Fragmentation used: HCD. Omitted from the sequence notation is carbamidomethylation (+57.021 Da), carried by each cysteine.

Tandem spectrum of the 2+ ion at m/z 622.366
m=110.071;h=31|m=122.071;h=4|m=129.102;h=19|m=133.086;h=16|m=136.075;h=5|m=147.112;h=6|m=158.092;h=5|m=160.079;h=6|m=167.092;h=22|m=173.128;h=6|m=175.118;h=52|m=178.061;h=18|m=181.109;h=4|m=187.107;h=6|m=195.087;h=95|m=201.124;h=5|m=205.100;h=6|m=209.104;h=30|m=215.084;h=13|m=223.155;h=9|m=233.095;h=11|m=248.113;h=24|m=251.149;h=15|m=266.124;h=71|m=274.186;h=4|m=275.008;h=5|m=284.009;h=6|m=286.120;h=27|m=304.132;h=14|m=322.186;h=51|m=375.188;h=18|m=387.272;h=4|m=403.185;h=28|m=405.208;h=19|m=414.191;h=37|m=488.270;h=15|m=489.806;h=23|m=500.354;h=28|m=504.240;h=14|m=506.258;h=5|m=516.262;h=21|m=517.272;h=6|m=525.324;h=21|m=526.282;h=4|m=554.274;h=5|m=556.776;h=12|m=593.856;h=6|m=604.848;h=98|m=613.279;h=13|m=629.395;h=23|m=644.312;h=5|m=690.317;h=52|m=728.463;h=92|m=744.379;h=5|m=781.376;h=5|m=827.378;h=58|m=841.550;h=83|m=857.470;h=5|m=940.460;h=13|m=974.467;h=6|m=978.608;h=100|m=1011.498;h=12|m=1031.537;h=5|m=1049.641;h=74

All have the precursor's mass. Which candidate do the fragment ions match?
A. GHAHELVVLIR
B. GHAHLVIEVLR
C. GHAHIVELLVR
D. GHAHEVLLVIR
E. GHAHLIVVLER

C

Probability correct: 0.99
Marked peaks: 110.071 Imm-H | 158.092 y1-NH3 | 167.092 a2 | 175.118 y1 | 181.109 int. HA-CO | 195.087 b2 | 209.104 int. HA | 223.155 int. HI-CO | 248.113 b3-H2O | 251.149 int. HI | 266.124 b3 | 274.186 y2 | 322.186 int. AHI | 375.188 a4 | 387.272 y3 | 403.185 b4 | 488.270 a5 | 489.806 y8 2+ | 500.354 y4 | 516.262 b5 | 525.324 y9 2+ | 593.856 y10 2+ | 629.395 y5 | 728.463 y6 | 744.379 b7 | 841.550 y7 | 857.470 b8 | 978.608 y8 | 1049.641 y9